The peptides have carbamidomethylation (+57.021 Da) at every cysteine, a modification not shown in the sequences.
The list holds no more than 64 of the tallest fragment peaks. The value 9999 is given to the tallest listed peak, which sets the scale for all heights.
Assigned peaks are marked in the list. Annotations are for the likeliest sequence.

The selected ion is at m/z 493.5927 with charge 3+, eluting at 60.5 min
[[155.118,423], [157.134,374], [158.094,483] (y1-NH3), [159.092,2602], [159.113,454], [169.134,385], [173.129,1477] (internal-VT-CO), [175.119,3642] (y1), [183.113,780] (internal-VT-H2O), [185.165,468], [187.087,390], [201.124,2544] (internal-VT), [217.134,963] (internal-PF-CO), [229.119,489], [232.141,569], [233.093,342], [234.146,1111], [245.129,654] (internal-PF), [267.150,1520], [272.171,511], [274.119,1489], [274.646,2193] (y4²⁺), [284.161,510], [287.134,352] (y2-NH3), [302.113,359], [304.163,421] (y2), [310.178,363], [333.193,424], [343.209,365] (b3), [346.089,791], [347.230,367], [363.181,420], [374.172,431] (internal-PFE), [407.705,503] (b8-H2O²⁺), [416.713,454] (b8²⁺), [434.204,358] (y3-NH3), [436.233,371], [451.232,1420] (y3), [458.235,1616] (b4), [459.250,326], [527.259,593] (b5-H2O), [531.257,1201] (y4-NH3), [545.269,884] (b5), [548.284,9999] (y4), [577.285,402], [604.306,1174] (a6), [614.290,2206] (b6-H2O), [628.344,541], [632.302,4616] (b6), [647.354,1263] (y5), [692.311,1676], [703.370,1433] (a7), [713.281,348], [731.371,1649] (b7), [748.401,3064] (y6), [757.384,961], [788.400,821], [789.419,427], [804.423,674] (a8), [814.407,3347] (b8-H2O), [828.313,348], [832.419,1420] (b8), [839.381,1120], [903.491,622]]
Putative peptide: RSVDSSVTVPFER, 99%
Molecular formula: C63H103N19O22 | Share of listed intensity explained: 70% | Bond coverage: 10 of 12 | Taxon: Bombyx mori | Order not fixed by the main ion series: R1-V3

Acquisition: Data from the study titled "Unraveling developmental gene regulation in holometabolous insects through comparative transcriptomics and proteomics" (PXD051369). In terms of species, the sample is from Bombyx mori. Sample conditions: material: whole animal; time: pupa, day 3 post-pupation; stage: pupa. Proteins were digested with trypsin. The spectra come from Orbitrap Exploris 480, and fragmentation was by HCD.